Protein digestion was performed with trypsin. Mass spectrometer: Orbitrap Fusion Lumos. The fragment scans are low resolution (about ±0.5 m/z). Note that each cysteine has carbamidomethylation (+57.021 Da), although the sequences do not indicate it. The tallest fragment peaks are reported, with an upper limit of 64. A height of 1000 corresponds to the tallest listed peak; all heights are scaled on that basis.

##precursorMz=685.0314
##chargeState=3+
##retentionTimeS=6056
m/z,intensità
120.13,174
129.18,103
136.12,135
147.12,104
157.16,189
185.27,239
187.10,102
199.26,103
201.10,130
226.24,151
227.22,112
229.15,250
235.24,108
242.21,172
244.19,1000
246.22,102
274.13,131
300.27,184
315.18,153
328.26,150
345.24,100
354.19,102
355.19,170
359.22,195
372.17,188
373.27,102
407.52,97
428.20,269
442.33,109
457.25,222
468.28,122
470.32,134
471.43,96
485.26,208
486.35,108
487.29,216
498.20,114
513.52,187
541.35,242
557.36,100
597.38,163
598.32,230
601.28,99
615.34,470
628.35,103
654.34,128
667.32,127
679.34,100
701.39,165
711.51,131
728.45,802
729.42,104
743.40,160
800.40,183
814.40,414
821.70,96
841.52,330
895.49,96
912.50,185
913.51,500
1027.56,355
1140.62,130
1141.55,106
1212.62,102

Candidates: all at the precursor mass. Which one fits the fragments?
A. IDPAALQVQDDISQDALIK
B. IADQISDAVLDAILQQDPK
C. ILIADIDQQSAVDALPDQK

Candidate B: IADQISDAVLDAILQQDPK. The counts of b and y ions that match are 6 for A, 20 for B and 7 for C.

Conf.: 99%
Ions assigned: 147.12 [y1 +K]; 244.19 [y2 +P]; 359.22 [y3 +D]; 487.29 [y4 +Q]; 615.34 [y5 +Q]; 728.45 [y6 +L]; 841.52 [y7 +I]; 912.50 [y8 +A]; 1027.56 [y9 +D]; 1140.62 [y10 +L]; 185.27 [b2 +IA]; 300.27 [b3 +D]; 428.20 [b4 +Q]; 541.35 [b5 +I]; 628.35 [b6 +S]; 743.40 [b7 +D]; 814.40 [b8 +A]; 913.51 [b9 +V]; 1212.62 [b12 +LDA]; 129.18 [y1-H2O]; 654.34 [b13-H2O 2+]; 157.16 [a2]; 895.49 [y8-NH3 or b9-H2O]; 679.34 [precursor-H2O 3+]; 729.42 [y6 isotope]